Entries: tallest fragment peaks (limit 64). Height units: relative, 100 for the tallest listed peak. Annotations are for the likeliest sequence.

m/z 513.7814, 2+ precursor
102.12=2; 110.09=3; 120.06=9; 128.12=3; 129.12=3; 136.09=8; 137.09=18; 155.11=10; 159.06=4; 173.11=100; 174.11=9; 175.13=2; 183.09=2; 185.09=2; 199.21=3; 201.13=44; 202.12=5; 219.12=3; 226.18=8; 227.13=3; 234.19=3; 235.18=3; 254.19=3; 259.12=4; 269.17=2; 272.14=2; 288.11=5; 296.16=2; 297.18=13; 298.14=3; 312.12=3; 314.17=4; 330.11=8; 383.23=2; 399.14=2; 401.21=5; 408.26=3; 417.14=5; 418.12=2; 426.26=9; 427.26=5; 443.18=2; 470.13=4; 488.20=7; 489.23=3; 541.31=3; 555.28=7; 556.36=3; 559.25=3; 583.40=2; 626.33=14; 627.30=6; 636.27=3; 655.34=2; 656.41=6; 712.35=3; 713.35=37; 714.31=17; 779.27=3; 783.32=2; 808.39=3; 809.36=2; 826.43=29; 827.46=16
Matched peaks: 155.11 y1, 226.18 y2, 297.18 y3, 426.26 y4, 555.28 y5, 626.33 y6, 713.35 y7, 826.43 y8, 201.13 b2, 314.17 b3, 401.21 b4, 137.09 y1-H2O, 408.26 y4-H2O, 808.39 y8-H2O, 183.09 b2-H2O, 296.16 b3-H2O, 383.23 b4-H2O, 583.40 b6-H2O, 712.35 b7-H2O, 783.32 b8-H2O, 173.11 a2, 556.36 y5 M+1, 627.30 y6 M+1, 714.31 y7 M+1, 827.46 y8 M+1
Possible sequences:
* SLLSAEEAAK[Label:13C(6)15N(2)] [0.99]
Modifications: a heavy SILAC label on K10
Elemental formula: C37[13C]6H75N9[15N]2O17
Theoretical neutral mass: 1025.5484 Da
Precursor mass error: -0.2 ppm
Matched intensity: 71%
Bond coverage: 8 of 9
From protein: Staphylococcal nuclease domain-containing protein 1 (SND1, Q7KZF4)
Protein positions: 642-651
Taxon: Homo sapiens
Measured neutral mass: 1025.548 Da
Order not fixed by the main ion series: S1-L2

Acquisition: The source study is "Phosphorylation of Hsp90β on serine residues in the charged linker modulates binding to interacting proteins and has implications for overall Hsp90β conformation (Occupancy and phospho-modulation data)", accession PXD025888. Organism of origin: Homo sapiens. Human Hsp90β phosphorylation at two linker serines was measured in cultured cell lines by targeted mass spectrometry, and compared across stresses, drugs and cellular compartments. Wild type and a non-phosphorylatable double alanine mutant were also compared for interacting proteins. MS/MS acquired on Orbitrap Fusion. Fragment m/z values are accurate only to about 0.5.